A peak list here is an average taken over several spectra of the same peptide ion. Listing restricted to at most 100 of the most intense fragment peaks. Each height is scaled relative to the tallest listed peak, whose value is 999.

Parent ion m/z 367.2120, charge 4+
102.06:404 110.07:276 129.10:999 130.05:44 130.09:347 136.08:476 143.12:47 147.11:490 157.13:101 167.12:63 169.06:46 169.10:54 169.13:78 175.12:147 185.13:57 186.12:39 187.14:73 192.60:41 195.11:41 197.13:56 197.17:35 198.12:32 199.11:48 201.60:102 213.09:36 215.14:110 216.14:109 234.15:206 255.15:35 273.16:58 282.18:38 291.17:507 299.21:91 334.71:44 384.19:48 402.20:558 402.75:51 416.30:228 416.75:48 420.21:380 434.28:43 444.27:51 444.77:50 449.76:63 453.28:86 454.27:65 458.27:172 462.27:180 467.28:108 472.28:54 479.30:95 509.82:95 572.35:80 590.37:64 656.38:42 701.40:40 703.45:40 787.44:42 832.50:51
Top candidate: KGIYKLETIEGSK
Match confidence: 0.99
Molecular formula: C66H112N16O21 | Calculated mass: 1464.8188 Da | Share of listed intensity explained: 73% | Cleavages seen: 11 of 12 | Protein: Pyruvate dehydrogenase E1 component (aceE, P0AFG8) | Protein's organism: Escherichia coli | Residues whose order the peaks leave open: K1-G2
Interpreted peaks: 129.10 y1-H2O+, 402.20 y4-H2O+, 291.17 y3+, 147.11 y1+, 136.08 immonium Y, 102.06 immonium E, 420.21 y4+, 130.09 y1-NH3+, 234.15 y2+, 462.27 b4+, 458.27 b8-H2O++, 215.14 TI internal, 216.14 y2-H2O+, 467.28 b8++, 201.60 y4-H2O++, 299.21 b3+, 187.14 TI-CO internal, 590.37 b5+, 273.16 y3-H2O+, 197.13 TI-H2O internal, 472.28 KLET internal, 169.10 b2-NH3+, 832.50 b7+, 416.75 b7++, 434.28 a4+, 703.45 b6+, 186.12 b2+, 282.18 b3-NH3+

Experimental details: The sample under study is from Escherichia coli. Dissociation method: HCD.